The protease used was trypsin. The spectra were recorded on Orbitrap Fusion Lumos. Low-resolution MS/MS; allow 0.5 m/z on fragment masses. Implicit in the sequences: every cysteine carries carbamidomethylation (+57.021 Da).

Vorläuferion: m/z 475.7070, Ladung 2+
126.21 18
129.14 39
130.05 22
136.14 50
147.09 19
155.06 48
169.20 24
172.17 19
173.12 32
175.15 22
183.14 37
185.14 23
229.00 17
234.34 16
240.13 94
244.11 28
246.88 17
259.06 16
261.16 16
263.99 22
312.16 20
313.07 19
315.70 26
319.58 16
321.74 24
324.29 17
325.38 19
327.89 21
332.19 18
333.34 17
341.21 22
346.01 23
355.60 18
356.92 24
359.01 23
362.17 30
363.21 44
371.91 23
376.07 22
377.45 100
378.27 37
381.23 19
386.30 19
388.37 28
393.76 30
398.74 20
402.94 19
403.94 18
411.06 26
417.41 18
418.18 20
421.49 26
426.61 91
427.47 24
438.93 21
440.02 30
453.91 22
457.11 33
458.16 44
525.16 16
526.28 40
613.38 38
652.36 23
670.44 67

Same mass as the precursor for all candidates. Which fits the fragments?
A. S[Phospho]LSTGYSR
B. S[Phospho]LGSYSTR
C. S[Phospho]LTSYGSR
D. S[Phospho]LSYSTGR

Choice B, S[Phospho]LGSYSTR.

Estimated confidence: secure, 99%
Annotated peaks: imm(Y) at 136.14, y1 at 175.15, b2-H3PO4 at 183.14, b3-H3PO4 at 240.13, y3 at 363.21, precursor-H3PO4++ at 426.61, y4 at 526.28, y5 at 613.38, y6 at 670.44